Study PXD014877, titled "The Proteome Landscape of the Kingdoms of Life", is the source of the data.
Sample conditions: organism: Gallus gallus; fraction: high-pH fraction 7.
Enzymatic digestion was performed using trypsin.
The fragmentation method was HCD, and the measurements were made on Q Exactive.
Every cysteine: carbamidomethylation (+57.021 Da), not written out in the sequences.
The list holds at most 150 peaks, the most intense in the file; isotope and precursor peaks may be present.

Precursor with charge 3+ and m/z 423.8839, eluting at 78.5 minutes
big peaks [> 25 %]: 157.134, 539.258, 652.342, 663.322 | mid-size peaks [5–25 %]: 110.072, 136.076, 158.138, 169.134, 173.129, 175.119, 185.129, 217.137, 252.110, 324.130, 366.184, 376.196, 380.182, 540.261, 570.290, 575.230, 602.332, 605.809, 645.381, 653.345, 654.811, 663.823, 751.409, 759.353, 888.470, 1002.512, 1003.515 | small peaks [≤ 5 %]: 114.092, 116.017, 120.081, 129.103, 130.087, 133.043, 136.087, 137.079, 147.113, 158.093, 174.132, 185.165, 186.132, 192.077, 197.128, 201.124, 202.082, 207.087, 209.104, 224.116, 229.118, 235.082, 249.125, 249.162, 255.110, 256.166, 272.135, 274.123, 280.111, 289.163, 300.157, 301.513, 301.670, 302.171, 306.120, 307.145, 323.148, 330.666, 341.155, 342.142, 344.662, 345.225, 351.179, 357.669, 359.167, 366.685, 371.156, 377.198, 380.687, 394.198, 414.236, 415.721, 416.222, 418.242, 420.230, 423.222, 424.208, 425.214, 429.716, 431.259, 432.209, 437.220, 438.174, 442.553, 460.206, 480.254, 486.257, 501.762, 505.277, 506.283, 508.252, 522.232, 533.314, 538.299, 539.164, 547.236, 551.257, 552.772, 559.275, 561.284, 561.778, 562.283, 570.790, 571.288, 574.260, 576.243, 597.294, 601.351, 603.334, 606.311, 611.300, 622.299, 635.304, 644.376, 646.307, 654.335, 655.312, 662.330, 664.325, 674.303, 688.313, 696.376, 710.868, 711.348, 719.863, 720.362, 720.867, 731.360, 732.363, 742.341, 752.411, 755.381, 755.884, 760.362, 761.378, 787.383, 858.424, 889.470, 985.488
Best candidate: KGEVCYLLCK, probability 0.35
Neutral mass: 1268.630 Da
Fragment assignments:
ion	m/z
y(1)-18	129.103
y(1)-17	130.087
Imm-C(cam)	133.043
Imm-Y	136.076
Imm-Y M+1	137.079
y(1)	147.113
y(2)	307.145
b(4)	414.236
y(3)	420.230
y(4)	533.314
b(5)	574.260
y(5)	696.376